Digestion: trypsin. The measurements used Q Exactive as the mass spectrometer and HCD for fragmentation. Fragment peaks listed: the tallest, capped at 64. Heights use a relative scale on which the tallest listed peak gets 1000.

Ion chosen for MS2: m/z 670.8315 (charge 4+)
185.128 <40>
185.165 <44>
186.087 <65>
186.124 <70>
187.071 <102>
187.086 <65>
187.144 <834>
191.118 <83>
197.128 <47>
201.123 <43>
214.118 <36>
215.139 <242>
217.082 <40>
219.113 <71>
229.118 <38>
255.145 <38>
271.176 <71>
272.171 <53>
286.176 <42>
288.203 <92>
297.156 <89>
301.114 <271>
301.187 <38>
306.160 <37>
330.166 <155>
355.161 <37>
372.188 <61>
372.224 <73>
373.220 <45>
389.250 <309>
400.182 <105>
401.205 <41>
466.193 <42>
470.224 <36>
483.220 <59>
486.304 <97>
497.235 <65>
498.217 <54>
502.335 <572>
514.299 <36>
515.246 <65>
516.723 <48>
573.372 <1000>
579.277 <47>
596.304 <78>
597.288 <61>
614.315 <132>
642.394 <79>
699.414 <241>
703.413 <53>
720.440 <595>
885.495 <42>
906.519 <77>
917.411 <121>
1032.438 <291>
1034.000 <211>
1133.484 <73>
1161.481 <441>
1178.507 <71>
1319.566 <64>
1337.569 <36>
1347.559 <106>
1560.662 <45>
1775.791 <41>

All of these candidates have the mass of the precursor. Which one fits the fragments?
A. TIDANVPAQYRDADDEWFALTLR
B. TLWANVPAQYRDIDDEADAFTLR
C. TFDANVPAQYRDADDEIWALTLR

Best fit: A
Matched ions (b and y): 12 for A, 3 for B and 4 for C.

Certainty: 99%
Peak identities:
- 573.37: y5
- 187.14: a2
- 720.44: y6
- 502.34: y4
- 389.25: y3
- 301.11: DAN internal
- 215.14: b2
- 1034.00: y17^2
- 330.17: b3
- 614.32: b6
- 400.18: DANV internal
- 187.07: DA internal
- 288.20: y2
- 297.16: PAQ internal
- 191.12: FA-CO internal
- 596.30: b6-H2O
- 906.52: y7
- 372.22: y3-NH3
- 271.18: y2-NH3
- 219.11: FA internal
- 186.12: y3-H2O^2
- 186.09: AN internal
- 515.25: b5
- 497.24: b5-H2O
- 597.29: b6-NH3
- 498.22: b5-NH3
- 703.41: y6-NH3
- 197.13: b2-H2O
- 201.12: ID-CO internal
- 286.18: ALT internal
- 401.21: b4
- 185.13: AL internal
- 229.12: ID internal
- 214.12: NV internal
Likely co-fragmented peptide: AGAQSVM[Oxidation]VFDTWGGVLTPR/3 at m/z 670.00, with y2 272.17, y3 373.22, y4 486.30, y6 642.39, y7 699.41, y8 885.50